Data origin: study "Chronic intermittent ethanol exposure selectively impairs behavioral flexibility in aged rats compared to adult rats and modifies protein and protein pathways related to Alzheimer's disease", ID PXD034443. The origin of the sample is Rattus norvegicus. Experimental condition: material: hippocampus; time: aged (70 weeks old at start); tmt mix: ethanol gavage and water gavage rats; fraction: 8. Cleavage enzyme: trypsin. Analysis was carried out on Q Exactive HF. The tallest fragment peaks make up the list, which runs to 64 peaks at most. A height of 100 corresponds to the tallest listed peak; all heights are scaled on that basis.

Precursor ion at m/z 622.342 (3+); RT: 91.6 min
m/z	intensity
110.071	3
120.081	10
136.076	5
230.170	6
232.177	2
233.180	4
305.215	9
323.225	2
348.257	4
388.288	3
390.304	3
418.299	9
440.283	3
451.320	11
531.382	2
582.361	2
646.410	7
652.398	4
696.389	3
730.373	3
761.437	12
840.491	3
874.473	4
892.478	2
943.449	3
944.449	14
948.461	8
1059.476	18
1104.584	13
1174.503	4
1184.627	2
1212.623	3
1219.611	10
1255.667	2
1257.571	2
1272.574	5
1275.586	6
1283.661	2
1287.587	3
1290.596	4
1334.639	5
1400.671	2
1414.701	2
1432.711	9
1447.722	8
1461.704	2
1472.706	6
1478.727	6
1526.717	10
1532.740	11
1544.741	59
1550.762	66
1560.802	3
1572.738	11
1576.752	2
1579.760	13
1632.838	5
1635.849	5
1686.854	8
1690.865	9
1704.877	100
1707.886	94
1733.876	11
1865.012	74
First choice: no peptide assigned
Precursor neutral mass: 1864.004 Da